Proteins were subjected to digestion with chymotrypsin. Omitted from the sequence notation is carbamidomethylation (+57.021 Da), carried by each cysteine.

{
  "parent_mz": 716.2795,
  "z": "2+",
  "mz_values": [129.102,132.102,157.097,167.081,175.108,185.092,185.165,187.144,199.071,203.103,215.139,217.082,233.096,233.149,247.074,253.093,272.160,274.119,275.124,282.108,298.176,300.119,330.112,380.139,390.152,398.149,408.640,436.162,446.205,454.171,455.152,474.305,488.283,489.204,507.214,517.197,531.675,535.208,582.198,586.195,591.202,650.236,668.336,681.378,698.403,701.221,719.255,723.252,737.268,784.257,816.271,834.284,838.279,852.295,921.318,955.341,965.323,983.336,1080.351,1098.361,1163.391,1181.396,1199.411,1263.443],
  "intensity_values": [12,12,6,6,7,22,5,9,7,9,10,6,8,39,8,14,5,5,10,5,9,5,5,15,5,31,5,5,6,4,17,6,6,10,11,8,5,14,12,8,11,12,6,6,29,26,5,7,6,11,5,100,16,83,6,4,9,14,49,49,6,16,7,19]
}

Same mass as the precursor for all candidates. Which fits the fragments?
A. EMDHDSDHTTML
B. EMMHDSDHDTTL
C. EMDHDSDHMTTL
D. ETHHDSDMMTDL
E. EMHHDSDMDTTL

E

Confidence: 99%
Fragment assignments:
- y1, 132.102
- int. TT-CO, 175.108
- int. TT-H2O, 185.092
- int. DT-H2O, 199.071
- int. TT, 203.103
- y2-H2O, 215.139
- int. DT, 217.082
- a2, 233.096
- y2, 233.149
- int. DM, 247.074
- int. HD, 253.093
- int. HH, 275.124
- b3-H2O, 380.139
- int. HHD, 390.152
- b3, 398.149
- int. HDSD, 455.152
- a4, 507.214
- b4-H2O, 517.197
- b4, 535.208
- b10-H2O++, 591.202
- b5, 650.236
- b6-H2O, 719.255
- b6, 737.268
- b7-H2O, 834.284
- b7, 852.295
- a8, 955.341
- b8-H2O, 965.323
- b8, 983.336
- b9-H2O, 1080.351
- b9, 1098.361
- b10-H2O, 1181.396
- b10, 1199.411